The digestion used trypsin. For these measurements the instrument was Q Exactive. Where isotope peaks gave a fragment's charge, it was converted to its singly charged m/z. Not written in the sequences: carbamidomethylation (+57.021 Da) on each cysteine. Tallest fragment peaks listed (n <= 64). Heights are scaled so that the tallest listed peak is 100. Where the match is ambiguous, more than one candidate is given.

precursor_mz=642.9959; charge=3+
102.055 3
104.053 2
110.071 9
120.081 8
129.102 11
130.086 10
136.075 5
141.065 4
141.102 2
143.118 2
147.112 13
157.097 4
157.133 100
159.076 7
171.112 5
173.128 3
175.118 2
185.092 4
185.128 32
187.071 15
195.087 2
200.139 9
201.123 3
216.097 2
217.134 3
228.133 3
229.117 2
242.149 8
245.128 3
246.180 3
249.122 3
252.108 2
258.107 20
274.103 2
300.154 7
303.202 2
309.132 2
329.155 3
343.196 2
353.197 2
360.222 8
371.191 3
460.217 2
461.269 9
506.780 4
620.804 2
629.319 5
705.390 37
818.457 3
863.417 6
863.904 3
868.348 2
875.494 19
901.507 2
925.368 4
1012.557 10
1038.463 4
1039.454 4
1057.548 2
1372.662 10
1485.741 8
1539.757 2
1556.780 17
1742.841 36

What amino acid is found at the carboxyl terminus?
Lysine (K).

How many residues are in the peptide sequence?
19 residues in total.

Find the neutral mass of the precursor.
1925.966 Da, found by subtracting 1.00728 from the m/z and multiplying the difference by 3.

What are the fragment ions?
102.06 is E immonium, 104.05 is M immonium, 110.07 is H immonium, 120.08 is F immonium, 129.10 is y1-H2O, 130.09 is y1-NH3, 141.07 is TG-H2O internal, 143.12 is LG-CO internal, 147.11 is y1, 157.10 is GV internal, 157.13 is a2, 159.08 is TG internal, 171.11 is LG internal, 185.13 is b2, 187.07 is GE internal, 195.09 is HG internal, 201.12 is LD-CO internal, 216.10 is TGG internal, 217.13 is PF-CO internal, 229.12 is LD internal, 242.15 is b3, 245.13 is PF internal, 246.18 is y2, 249.12 is FT internal, 252.11 is NH internal, 258.11 is GEA internal, 300.15 is LGE internal, 303.20 is y3, 343.20 is y4-NH3, 353.20 is y7²⁺, 360.22 is y4, 371.19 is b4, 460.22 is PFTGG internal, 461.27 is y5, 506.78 is y10²⁺, 620.80 is y12-NH3²⁺, 629.32 is y12²⁺, 705.39 is y7, 863.42 is y17-NH3²⁺, 875.49 is y9, 1012.56 is y10, 1372.66 is y13, 1485.74 is y14, 1539.76 is y15-NH3, 1556.78 is y15, 1742.84 is y17

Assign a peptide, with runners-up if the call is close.
- ALGEALDMNHGLPFTGGVK: very high, 99%

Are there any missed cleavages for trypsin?
None present.